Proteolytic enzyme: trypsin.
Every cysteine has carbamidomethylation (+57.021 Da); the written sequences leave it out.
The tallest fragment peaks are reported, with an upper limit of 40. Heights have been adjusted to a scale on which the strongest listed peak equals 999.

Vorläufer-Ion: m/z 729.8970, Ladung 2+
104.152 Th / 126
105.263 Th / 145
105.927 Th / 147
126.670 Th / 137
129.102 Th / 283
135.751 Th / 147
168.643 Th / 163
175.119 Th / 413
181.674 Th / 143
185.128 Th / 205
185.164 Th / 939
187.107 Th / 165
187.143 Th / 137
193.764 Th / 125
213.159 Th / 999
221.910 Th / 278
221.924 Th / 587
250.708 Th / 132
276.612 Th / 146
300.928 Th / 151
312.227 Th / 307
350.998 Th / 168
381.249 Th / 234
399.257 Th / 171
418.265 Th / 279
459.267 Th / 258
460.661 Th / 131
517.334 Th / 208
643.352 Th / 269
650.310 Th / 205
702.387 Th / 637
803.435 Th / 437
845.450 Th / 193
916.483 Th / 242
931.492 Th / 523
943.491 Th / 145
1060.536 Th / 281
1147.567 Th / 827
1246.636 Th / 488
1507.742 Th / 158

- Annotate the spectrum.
  - y1, 175.119
- a2, 185.164
- int(VS), 187.107
- b2, 213.159
- b3, 312.227
- b4-H2O, 381.249
- b4, 399.257
- y4, 459.267
- y7, 702.387
- y8, 803.435
- y9, 931.492
- y10, 1060.536
- y11, 1147.567
- y12, 1246.636

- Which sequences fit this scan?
  IVVSEQTGSVQGVR (confidence 99%)

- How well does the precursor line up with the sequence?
  The theoretical m/z is 729.8992, which gives an error of -3.0 ppm.

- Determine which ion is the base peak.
  The peak at m/z 213.159 belongs to b2, i.e. the first 2 residues (IV), charge 1+.

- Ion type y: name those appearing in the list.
  y1, y4, y7, y8, y9, y10, y11 and y12.